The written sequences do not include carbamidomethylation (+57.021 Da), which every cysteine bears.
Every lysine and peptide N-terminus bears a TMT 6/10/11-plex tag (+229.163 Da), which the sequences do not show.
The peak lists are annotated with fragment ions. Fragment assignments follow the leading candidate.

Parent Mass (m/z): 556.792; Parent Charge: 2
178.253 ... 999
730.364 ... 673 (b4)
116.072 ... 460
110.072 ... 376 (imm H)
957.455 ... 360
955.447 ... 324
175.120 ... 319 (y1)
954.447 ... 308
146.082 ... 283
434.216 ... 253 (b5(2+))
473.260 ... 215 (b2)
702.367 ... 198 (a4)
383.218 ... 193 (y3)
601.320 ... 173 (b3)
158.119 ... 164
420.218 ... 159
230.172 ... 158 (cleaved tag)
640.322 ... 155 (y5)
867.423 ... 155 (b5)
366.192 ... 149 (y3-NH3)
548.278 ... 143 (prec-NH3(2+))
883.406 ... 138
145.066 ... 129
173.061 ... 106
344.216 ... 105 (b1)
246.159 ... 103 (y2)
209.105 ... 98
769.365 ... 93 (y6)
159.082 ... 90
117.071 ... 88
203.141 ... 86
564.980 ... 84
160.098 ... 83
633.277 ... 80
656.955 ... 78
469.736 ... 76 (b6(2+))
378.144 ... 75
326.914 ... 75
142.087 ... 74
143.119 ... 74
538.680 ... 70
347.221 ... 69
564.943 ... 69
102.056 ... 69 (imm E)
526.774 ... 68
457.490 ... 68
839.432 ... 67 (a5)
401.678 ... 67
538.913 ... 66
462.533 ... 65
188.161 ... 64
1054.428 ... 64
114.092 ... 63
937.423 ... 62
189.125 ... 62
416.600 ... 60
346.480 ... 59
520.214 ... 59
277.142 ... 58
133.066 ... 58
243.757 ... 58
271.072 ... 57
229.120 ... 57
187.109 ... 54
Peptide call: NEQEHAR
Estimated probability: 99%
Elemental formula: C42[13C]4H74N15[15N]O16
Calculated mass: 1111.5573 Da
Explained intensity: 39%
Bond coverage: 6 of 6
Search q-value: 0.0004
Protein match: Rubrerythrin (Dhaf_2235, B8FSQ7)
Neutral mass: 1111.569 Da

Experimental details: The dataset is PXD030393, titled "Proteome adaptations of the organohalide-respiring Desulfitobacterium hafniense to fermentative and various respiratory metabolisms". Organism: Desulfitobacterium hafniense DCB-2. Sample conditions: strain: DCB-2; material: cells; extract: OFF-Gel peptide fraction; fraction: 04. The digest was prepared with trypsin. Spectra were recorded on Orbitrap Fusion Lumos using HCD fragmentation.